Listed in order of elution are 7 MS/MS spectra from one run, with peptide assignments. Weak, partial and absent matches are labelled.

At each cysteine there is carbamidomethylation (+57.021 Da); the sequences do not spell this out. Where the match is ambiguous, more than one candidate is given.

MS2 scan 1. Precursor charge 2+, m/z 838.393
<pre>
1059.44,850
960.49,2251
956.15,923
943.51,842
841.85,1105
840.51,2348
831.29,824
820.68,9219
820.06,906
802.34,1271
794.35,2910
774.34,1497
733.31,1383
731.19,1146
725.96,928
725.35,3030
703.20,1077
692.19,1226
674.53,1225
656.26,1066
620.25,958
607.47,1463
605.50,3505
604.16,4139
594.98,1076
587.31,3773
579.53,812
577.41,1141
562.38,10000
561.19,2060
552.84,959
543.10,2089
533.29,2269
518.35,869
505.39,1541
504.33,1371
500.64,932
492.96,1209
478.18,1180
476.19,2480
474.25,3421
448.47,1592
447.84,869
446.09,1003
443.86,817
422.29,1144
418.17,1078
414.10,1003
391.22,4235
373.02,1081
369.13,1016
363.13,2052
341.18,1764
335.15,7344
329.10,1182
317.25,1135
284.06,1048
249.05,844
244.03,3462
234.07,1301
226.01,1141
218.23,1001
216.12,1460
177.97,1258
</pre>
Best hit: NEETNQQEVAN(deam)SLAK (confidence 95%)
PTMs: deamidation on N11
Formula: C67H110N20O30
Intensity explained: 23%
Backbone bonds with an ion: 9 of 14
Taxon: Mus musculus
Annotated peaks: 216.12 a2 | 218.23 y2 | 226.01 b2-H2O | 244.03 b2 | 373.02 b3 | 418.17 y4 | 446.09 a4 | 474.25 b4 | 533.29 y5 | 587.31 y6-NH3 | 604.16 y6 | 703.20 y7 | 943.51 y9-NH3 | 960.49 y9

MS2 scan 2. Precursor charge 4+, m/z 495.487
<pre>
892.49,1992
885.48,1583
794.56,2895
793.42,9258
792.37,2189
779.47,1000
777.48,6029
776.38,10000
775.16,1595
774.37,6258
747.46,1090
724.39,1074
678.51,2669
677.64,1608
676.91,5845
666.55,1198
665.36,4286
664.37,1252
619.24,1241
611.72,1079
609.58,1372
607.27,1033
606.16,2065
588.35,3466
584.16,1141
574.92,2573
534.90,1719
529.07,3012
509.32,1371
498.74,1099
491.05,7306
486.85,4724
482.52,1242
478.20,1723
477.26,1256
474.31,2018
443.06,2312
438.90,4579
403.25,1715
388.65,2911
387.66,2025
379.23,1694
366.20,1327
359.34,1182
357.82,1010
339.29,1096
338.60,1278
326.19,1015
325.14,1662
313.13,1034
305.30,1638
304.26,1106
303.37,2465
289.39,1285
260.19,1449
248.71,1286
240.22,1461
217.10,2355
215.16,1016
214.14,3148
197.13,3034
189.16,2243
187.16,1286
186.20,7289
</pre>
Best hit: QQTQ(deam)HAVEGDCDIHVLK (confidence 45%) or Q(deam)QTQHAVEGDCDIHVLK (confidence 25%) or QQ(deam)TQHAVEGDCDIHVLK (confidence 20%)
The peaks do not settle the modification site.
Taxon: Bos taurus
Annotated peaks for the leading candidate: 260.19 y2 | 359.34 y3 | 529.07 y9^2+ | 609.58 y5 | 676.91 b12-H2O^2+ | 678.51 y12^2+ | 724.39 y6 | 776.38 b7-H2O | 777.48 b7-H2O isotope

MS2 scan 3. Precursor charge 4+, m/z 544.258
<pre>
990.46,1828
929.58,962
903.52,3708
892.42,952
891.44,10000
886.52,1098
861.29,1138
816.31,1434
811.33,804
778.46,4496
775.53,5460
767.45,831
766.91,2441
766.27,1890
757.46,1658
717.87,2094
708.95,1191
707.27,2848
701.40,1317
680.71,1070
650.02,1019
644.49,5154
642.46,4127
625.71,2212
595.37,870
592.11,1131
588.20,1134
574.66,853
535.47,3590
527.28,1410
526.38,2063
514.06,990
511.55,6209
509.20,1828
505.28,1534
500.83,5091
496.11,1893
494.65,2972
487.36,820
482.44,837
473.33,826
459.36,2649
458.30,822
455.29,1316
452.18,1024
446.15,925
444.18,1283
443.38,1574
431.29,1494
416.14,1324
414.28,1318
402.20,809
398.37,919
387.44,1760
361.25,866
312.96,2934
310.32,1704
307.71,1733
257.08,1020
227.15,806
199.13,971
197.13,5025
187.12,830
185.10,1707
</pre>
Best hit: GDRSPEPGQTWTHEVFSSR selected as M+1 (confidence 99%)
PTMs: none
Formula: C93H137N29O32
Intensity explained: 16%
Backbone bonds with an ion: 7 of 18
Taxon: Mus musculus
Annotated peaks: 257.08 b5^2+ | 416.14 b4 | 496.11 y4 | 511.55 y13^3+ | 595.37 y5 | 642.46 b6 | 717.87 y12^2+ | 766.27 y13^2+ | 861.29 y7

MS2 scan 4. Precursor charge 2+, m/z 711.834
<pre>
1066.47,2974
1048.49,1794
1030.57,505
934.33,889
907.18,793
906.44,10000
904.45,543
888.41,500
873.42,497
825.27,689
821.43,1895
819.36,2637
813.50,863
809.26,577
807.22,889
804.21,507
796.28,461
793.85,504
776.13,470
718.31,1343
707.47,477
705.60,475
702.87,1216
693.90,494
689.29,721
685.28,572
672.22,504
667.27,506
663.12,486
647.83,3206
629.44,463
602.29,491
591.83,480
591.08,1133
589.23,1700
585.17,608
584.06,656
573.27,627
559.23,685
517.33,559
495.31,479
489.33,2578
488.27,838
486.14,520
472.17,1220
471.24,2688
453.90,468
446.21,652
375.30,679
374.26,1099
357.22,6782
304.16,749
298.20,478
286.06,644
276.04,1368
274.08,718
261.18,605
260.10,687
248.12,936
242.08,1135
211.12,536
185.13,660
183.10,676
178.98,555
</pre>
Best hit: AGLN(deam)CSTETMPIK (confidence 98%)
PTMs: deamidation on N4
Formula: C58H99N15O22S2
Intensity explained: 55%
Backbone bonds with an ion: 10 of 12
Taxon: Mus musculus
Annotated peaks: 242.08 b3 | 260.10 y2 | 357.22 y3 | 471.24 y4-NH3 | 488.27 y4 | 489.33 a5 | 589.23 y5 | 647.83 y11^2+ | 702.87 precursor-H2O^2+ | 718.31 y6 | 819.36 y7 | 888.41 y8-H2O | 906.44 y8 | 1048.49 y9-H2O | 1066.47 y9

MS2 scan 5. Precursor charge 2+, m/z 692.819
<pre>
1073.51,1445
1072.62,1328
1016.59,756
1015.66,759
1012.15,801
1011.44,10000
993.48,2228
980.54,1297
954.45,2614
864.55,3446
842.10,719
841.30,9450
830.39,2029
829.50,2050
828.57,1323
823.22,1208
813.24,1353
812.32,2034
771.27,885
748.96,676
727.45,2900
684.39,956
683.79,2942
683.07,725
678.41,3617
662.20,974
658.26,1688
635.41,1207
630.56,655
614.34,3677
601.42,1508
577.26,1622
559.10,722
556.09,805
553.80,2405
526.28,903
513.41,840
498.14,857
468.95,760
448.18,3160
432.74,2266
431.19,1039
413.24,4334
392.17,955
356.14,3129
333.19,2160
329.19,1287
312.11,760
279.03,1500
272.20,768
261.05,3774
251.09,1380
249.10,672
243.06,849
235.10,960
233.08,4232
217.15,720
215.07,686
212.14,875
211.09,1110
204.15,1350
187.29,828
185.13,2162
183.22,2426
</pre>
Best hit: EMLGLYTEN(deam)EGK (confidence 99%)
PTMs: deamidation on N9
Formula: C59H93N13O23S
Intensity explained: 50%
Backbone bonds with an ion: 9 of 11
Taxon: Mus musculus
Annotated peaks: 204.15 y2 | 233.08 a2 | 243.06 b2-H2O | 261.05 b2 | 333.19 y3 | 356.14 b3-H2O | 413.24 b4-H2O | 431.19 b4 | 448.18 y4 | 468.95 y8-H2O^2+ | 526.28 b5-H2O | 559.10 y5-H2O | 577.26 y5 | 678.41 y6 | 683.79 precursor-H2O^2+ | 841.30 y7 | 842.10 y7 isotope | 954.45 y8 | 993.48 y9-H2O | 1011.44 y9

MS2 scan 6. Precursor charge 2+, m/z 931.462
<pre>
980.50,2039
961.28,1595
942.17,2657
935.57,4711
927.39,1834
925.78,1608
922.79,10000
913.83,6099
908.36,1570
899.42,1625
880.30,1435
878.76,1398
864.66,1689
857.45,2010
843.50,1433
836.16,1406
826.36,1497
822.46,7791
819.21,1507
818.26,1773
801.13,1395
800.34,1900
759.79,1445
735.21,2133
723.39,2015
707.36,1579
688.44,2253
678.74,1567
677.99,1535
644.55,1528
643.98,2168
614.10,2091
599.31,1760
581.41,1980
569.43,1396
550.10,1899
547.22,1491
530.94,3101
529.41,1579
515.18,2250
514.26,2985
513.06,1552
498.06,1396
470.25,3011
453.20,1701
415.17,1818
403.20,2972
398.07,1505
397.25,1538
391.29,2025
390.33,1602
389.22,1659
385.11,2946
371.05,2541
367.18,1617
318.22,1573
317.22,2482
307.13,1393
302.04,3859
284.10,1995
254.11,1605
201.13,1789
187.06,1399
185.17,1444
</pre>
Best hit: IN(deam)GETQPWLSTSTEGLK (confidence 55%)
Annotated peaks: 201.13 a2 | 317.22 y3 | 397.25 b4-H2O | 415.17 b4 | 547.22 y5 | 723.39 b7-H2O | 735.21 y7 | 822.46 y8 | 922.79 precursor-H2O^2+ | 927.39 b8 | 935.57 y9

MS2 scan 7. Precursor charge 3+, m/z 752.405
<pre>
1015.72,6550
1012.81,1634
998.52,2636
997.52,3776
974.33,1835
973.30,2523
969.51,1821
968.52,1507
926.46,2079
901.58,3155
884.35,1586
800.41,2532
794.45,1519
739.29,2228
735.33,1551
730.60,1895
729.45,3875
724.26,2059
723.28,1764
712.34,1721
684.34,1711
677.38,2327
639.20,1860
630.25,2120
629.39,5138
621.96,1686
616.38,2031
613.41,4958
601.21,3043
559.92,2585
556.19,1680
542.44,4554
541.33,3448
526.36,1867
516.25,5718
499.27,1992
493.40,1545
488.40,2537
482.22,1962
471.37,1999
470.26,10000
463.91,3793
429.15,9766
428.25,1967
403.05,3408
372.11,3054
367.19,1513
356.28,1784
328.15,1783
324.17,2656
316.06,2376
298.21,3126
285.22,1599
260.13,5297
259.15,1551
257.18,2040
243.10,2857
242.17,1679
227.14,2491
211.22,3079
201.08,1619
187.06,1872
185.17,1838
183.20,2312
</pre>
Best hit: ICELLPEAAINDVYLAPLLQ (confidence 90%)
PTMs: only the fixed ones
Formula: C103H167N23O31S
Intensity explained: 29%
Backbone bonds with an ion: 8 of 19
Taxon: Mus musculus
Peptide ends: one end was not made by the enzyme
Annotated peaks: 242.17 y2-H2O | 243.10 y2-NH3 | 260.13 y2 | 403.05 b3 | 470.26 y4 | 471.37 y4 isotope | 516.25 b4 | 541.33 y5 | 629.39 b5 | 630.25 b5 isotope | 800.41 y7-NH3 | 926.46 b8 | 969.51 a9 | 997.52 b9

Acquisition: Origin (species): Mus musculus. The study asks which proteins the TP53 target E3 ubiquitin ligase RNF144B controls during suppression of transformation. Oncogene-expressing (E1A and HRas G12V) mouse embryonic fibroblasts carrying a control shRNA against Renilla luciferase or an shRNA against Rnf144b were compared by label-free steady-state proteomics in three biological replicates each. Digestion enzyme: trypsin. The peptide ions were fragmented by HCD; the mass spectrometer was Orbitrap Eclipse. Expect fragment mass errors of up to 0.5 m/z.